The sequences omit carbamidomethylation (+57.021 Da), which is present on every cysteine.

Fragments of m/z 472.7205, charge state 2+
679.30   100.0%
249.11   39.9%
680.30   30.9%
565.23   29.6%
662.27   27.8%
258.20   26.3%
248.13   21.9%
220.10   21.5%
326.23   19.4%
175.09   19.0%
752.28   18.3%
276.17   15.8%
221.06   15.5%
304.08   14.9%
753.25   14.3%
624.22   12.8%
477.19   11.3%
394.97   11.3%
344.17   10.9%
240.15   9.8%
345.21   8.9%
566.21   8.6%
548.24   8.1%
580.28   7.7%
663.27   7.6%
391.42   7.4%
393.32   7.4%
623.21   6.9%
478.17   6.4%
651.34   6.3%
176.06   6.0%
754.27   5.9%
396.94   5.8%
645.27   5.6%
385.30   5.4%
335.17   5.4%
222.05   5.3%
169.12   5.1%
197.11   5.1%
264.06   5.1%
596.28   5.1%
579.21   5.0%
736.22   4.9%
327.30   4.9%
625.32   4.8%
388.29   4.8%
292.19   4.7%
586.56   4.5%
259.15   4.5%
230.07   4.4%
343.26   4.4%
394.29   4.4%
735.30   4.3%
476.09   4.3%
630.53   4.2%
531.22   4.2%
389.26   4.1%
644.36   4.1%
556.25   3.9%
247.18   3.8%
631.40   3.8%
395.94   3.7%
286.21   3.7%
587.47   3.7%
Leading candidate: QHNNFER
Confidence: 0.95
Modified residues: none; Calculated mass: 943.4260 Da; Matched intensity: 53%; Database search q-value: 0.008; Protein's organism: Bdellovibrio bacteriovorus
Fragment ions:
679.30   100.0% = y(5)
249.11   39.9% = b(2)-NH3
680.30   30.9% = y(5) iso1
565.23   29.6% = y(4)
662.27   27.8% = y(5)-NH3
258.20   26.3% = n/a
248.13   21.9% = b(2)-H2O
220.10   21.5% = n/a
326.23   19.4% = n/a
175.09   19.0% = y(1)
752.28   18.3% = b(6)-H2O
276.17   15.8% = n/a
221.06   15.5% = n/a
304.08   14.9% = y(2)
753.25   14.3% = n/a
624.22   12.8% = b(5)-NH3
477.19   11.3% = b(4)-NH3
394.97   11.3% = n/a
344.17   10.9% = n/a
240.15   9.8% = n/a
345.21   8.9% = n/a
566.21   8.6% = y(4) iso1
548.24   8.1% = y(4)-NH3
580.28   7.7% = n/a
663.27   7.6% = y(5)-NH3 iso1
391.42   7.4% = n/a
393.32   7.4% = n/a
623.21   6.9% = b(5)-H2O
478.17   6.4% = n/a
651.34   6.3% = n/a
176.06   6.0% = n/a
754.27   5.9% = n/a
396.94   5.8% = n/a
645.27   5.6% = n/a
385.30   5.4% = n/a
335.17   5.4% = n/a
222.05   5.3% = n/a
169.12   5.1% = n/a
197.11   5.1% = n/a
264.06   5.1% = n/a
596.28   5.1% = n/a
579.21   5.0% = n/a
736.22   4.9% = n/a
327.30   4.9% = n/a
625.32   4.8% = b(5)-NH3 iso1
388.29   4.8% = n/a
292.19   4.7% = n/a
586.56   4.5% = n/a
259.15   4.5% = n/a
230.07   4.4% = n/a
343.26   4.4% = n/a
394.29   4.4% = n/a
735.30   4.3% = n/a
476.09   4.3% = b(4)-H2O
630.53   4.2% = n/a
531.22   4.2% = n/a
389.26   4.1% = n/a
644.36   4.1% = n/a
556.25   3.9% = n/a
247.18   3.8% = n/a
631.40   3.8% = n/a
395.94   3.7% = n/a
286.21   3.7% = y(2)-H2O
587.47   3.7% = n/a

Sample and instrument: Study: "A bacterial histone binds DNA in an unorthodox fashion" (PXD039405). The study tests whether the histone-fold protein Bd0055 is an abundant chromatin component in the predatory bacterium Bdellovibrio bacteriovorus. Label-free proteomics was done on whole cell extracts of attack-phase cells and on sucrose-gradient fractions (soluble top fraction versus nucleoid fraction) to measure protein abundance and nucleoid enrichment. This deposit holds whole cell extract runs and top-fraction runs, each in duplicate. Sample details: organism: Bdellovibrio bacteriovorus; material: cells; extract: sucrose gradient top fraction (soluble cytosolic proteins); method: LTQ Orbitrap Velos, CID, 120 min stepped gradient. Peptides were produced with trypsin as the protease. Note that fragmentation was by CID. Low-resolution MS/MS; allow 0.5 m/z on fragment masses.